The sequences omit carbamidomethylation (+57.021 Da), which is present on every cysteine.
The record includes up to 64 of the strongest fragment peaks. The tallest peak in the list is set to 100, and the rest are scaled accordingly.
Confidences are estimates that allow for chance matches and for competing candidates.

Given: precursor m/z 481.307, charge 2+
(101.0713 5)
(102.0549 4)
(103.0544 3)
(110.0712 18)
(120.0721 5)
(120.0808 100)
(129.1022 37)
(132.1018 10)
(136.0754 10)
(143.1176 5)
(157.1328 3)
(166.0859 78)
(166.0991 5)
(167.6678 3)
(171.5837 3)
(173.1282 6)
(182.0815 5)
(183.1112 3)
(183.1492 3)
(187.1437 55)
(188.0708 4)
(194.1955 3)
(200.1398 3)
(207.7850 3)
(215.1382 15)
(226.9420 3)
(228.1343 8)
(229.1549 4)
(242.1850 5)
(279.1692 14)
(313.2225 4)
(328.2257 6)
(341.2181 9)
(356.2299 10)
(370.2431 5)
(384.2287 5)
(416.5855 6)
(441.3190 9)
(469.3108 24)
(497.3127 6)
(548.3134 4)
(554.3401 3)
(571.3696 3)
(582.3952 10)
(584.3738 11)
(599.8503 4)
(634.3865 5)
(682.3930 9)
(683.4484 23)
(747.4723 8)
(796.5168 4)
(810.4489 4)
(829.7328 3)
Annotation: 166.09 y1+, 279.17 y2+, 634.39 y6+, 747.47 y7+, 215.14 b2+, 328.23 b3+, 584.37 b6+, 683.45 b7+, 796.52 b8+, 187.14 a2+, 228.13 internal GAV, 242.19 internal LK, 341.22 internal GAVL, 356.23 internal KGAV, 370.24 internal LKGA, 120.08 immonium F
Best hit: TILKGAVLF
Certainty: 99%
Observed mass: 960.599 Da

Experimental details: Derived from Homo sapiens. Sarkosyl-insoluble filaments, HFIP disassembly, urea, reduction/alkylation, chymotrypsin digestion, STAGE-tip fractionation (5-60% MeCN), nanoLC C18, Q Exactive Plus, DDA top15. Sample conditions: material: prefrontal cortex, sarkosyl-insoluble filament extract; clinical group: FTLD-TDP type C; extract: sarkosyl-insoluble, chymotrypsin digest; fraction: 5. Proteolysis was carried out with chymotrypsin. MS instrument: Q Exactive Plus | fragmentation: HCD.